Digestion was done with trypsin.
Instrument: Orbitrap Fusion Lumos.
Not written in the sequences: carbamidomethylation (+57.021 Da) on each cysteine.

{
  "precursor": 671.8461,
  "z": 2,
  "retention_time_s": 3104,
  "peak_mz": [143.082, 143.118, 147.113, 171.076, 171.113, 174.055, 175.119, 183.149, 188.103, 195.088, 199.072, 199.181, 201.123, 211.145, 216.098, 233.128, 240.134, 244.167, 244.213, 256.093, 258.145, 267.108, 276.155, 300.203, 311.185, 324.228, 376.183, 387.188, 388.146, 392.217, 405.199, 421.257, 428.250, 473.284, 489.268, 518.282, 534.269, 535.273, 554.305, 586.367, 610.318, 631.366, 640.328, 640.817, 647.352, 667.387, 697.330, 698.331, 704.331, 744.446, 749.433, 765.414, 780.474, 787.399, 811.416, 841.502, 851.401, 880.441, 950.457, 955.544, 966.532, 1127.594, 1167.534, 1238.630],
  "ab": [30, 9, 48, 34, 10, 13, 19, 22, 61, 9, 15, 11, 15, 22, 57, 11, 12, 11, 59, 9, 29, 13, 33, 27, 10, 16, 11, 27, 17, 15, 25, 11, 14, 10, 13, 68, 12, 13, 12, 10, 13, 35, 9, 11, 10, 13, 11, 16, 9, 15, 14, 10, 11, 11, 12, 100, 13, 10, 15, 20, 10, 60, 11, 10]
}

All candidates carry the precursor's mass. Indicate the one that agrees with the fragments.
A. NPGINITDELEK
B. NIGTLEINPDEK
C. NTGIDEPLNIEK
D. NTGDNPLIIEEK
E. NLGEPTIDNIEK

Final answer: D, NTGDNPLIIEEK.

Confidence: 0.99
Identified fragments: 147.113 y(1), 276.155 y(2), 405.199 y(3), 518.282 y(4), 631.366 y(5), 744.446 y(6), 841.502 y(7), 421.257 y(7)(2+), 955.544 y(8), 1127.594 y(10), 216.098 b(2), 388.146 b(4), 258.145 y(2)-H2O, 387.188 y(3)-H2O, 199.072 b(2)-NH3, 256.093 b(3)-NH3, 188.103 a(2), 183.149 int. PL-CO, 211.145 int. PL, 324.228 int. PLI
Likely interfering peptide: IGM[Oxidation]M[Oxidation]DYLLNDK (2+, m/z 672.81): 171.113 b(2), 376.183 y(3), 489.268 y(4), 765.414 y(6), 880.441 y(7)